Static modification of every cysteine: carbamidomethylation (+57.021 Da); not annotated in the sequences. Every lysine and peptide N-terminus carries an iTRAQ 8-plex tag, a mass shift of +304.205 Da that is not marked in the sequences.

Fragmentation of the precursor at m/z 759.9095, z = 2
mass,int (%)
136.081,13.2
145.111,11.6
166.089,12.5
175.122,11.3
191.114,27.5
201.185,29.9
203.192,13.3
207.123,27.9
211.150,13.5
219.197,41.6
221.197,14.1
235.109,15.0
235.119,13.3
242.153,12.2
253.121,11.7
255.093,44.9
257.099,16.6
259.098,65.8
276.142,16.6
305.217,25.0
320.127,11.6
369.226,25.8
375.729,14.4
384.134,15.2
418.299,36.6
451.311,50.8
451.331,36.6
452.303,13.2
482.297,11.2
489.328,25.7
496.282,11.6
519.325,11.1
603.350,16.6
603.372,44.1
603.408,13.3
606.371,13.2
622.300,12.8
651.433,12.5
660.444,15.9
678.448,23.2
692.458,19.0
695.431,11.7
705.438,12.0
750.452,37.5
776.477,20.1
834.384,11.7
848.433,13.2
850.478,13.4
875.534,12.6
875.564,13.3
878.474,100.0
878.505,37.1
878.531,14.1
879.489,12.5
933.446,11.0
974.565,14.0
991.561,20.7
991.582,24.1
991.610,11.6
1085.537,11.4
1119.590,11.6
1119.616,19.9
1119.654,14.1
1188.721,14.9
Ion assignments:
166.089: y1 +F
253.121: y2 +S
418.299: b1 +L
489.328: b2 +A
603.372: b3 +N
750.452: b4 +F
878.505: b5 +Q
991.582: b6 +I
1119.654: b7 +Q
235.109: y2-H2O
974.565: b6-NH3
Proposed sequence: LANFQIQFSF
Estimated confidence: very high
PTMs: only the fixed ones; Monoisotopic mass: 1517.8185 Da; Explained intensity: 20%; Backbone bonds with an ion: 9 of 9; Peptide ends: one end was not made by the enzyme; Order taken from the database: none

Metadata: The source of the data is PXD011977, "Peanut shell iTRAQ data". Species of origin: Arachis hypogaea. Recorded for this sample: run type: fraction series; material: shell; extract: high-pH reversed-phase peptide fraction; itraq channels: mixed treatment conditions. The protease here was trypsin. Mass spectrometer used: TripleTOF 5600.